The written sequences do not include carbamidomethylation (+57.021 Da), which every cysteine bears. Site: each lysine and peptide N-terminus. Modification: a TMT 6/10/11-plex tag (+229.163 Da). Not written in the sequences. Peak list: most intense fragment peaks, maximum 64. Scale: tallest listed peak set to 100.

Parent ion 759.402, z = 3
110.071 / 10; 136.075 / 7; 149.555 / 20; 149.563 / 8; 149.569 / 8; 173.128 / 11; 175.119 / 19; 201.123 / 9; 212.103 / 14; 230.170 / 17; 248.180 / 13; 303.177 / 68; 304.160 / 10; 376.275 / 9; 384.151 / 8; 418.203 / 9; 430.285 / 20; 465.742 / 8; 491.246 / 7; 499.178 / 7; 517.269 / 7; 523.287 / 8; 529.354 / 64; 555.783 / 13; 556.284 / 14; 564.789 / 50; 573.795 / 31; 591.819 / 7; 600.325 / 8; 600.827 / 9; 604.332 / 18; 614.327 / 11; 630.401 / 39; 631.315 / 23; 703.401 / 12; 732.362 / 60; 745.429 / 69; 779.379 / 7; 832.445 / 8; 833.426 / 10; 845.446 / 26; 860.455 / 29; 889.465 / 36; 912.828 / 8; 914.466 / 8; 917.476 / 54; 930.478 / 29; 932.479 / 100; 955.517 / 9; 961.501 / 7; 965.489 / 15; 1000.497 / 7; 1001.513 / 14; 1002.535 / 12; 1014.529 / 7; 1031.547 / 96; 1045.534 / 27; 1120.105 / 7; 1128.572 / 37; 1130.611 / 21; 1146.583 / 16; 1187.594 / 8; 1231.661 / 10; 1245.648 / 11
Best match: SLVTDN(+0.98)GQTVVSLTNVDQR
How sure: 0.99
Alternative assignments: none in contention
Modifications: deamidation on N6
Calculated monoisotopic mass: 2275.1859 Da
Intensity explained: 63%
Bonds covered: 17 of 18
Organism: Chaetomium thermophilum
Matched peaks:
110.071 / 10 "n/a"; 136.075 / 7 "n/a"; 149.555 / 20 "n/a"; 149.563 / 8 "n/a"; 149.569 / 8 "n/a"; 173.128 / 11 "internal VT-CO"; 175.119 / 19 "y1"; 201.123 / 9 "internal VT"; 212.103 / 14 "n/a"; 230.170 / 17 "cleaved tag"; 248.180 / 13 "n/a"; 303.177 / 68 "y2"; 304.160 / 10 "n/a"; 376.275 / 9 "n/a"; 384.151 / 8 "n/a"; 418.203 / 9 "y3"; 430.285 / 20 "b2"; 465.742 / 8 "n/a"; 491.246 / 7 "n/a"; 499.178 / 7 "n/a"; 517.269 / 7 "y4"; 523.287 / 8 "n/a"; 529.354 / 64 "b3"; 555.783 / 13 "n/a"; 556.284 / 14 "n/a"; 564.789 / 50 "n/a"; 573.795 / 31 "n/a"; 591.819 / 7 "n/a"; 600.325 / 8 "n/a"; 600.827 / 9 "n/a"; 604.332 / 18 "n/a"; 614.327 / 11 "n/a"; 630.401 / 39 "b4"; 631.315 / 23 "y5"; 703.401 / 12 "n/a"; 732.362 / 60 "y6"; 745.429 / 69 "b5"; 779.379 / 7 "n/a"; 832.445 / 8 "n/a"; 833.426 / 10 "n/a"; 845.446 / 26 "y7"; 860.455 / 29 "b6"; 889.465 / 36 "n/a"; 912.828 / 8 "n/a"; 914.466 / 8 "y8-H2O"; 917.476 / 54 "b7"; 930.478 / 29 "n/a"; 932.479 / 100 "y8"; 955.517 / 9 "n/a"; 961.501 / 7 "n/a"; 965.489 / 15 "n/a"; 1000.497 / 7 "n/a"; 1001.513 / 14 "n/a"; 1002.535 / 12 "n/a"; 1014.529 / 7 "n/a"; 1031.547 / 96 "y9"; 1045.534 / 27 "b8"; 1120.105 / 7 "n/a"; 1128.572 / 37 "b9-H2O"; 1130.611 / 21 "y10"; 1146.583 / 16 "b9"; 1187.594 / 8 "n/a"; 1231.661 / 10 "y11"; 1245.648 / 11 "b10"

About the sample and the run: The sample analysed here came from Thermochaetoides thermophila. The sample: strain: CGMCC 3.17990; material: mycelium; medium: CCM medium; time: 3 days growth; temperature: 30, 50 and 55 °C mixed in one TMT set; fraction: 15. Proteolysis was carried out with trypsin. These are HCD spectra acquired on Q Exactive Plus.